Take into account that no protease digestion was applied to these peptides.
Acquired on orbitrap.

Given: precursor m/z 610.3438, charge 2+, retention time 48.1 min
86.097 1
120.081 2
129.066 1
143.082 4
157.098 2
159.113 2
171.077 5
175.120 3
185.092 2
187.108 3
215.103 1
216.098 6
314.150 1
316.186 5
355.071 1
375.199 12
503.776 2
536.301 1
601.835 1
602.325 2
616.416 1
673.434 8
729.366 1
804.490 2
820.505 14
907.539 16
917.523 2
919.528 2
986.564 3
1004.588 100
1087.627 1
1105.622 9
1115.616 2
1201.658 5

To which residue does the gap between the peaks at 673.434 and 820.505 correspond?
The observed gap, 147.071, agrees with the residue mass of phenylalanine (F), 147.068.

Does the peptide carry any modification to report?
No.

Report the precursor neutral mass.
In daltons, 1218.673, from (m/z − 1.00728) × 2.

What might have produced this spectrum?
{"NTPSFGSKIIR": "confident"}

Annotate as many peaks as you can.
86.097: imm L/I
120.081: imm F
157.098: int(PS-CO)
175.120: y1
185.092: int(PS)
216.098: b2
601.835: p-NH3++
616.416: y5
673.434: y6
820.505: y7
907.539: y8
986.564: y9-H2O
1004.588: y9
1087.627: y10-H2O
1105.622: y10